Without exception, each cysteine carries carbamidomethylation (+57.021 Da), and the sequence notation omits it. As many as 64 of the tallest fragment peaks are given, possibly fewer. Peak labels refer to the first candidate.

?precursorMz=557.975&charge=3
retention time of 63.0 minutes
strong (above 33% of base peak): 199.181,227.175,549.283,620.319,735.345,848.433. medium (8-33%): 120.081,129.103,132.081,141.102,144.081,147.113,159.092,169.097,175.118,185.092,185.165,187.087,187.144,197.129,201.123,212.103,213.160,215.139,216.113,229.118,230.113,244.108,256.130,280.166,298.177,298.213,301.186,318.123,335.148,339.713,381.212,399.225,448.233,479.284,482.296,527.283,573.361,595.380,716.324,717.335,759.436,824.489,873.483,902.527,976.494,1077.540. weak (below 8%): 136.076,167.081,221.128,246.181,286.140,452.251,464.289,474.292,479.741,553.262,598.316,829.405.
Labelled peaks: 175.12 y(1) | 335.15 y(2) | 448.23 y(3) | 549.28 y(4) | 620.32 y(5) | 735.35 y(6) | 848.43 y(7) | 976.49 y(8) | 1077.54 y(9) | 227.18 b(2) | 298.21 b(3) | 482.30 b(5) | 595.38 b(6) | 824.49 b(8) | 318.12 y(2)-NH3 | 717.34 y(6)-H2O | 479.74 y(8)-H2O²⁺ | 464.29 b(5)-H2O | 199.18 a(2) | 141.10 internal AP-CO | 167.08 internal PS-H2O | 169.10 internal AP | 185.09 internal PS | 187.14 internal LT-CO | 197.13 internal LT-H2O | 201.12 internal SL | 212.10 internal TQ-H2O | 215.14 internal LT | 229.12 internal ID | 230.11 internal TQ | 256.13 internal APS | 280.17 internal PSL-H2O | 298.18 internal PSL | 399.23 internal PSLT | 527.28 internal PSLTQ
Likeliest peptide: IIAPSLTQIDATLCR
ID confidence: near certain
Modified residues: only the fixed ones; Theoretical neutral mass: 1670.9025 Da; Matched intensity: 64%; Bonds covered: 12 of 14; From protein: Dynein axonemal assembly factor 1 homolog (PSYICH_LOCUS9942, A0A9P0GGC6); Protein positions: 314-328; Species: Psylliodes chrysocephalus; Residues whose order the peaks leave open: P4-S5

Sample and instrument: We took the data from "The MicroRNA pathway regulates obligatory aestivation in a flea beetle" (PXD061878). Sampled organism(s): Psylliodes chrysocephalus. Experimental condition: material: whole body, adult females (pool of 4). The digesting enzyme was trypsin. Instrument: Q Exactive; fragmentation: HCD.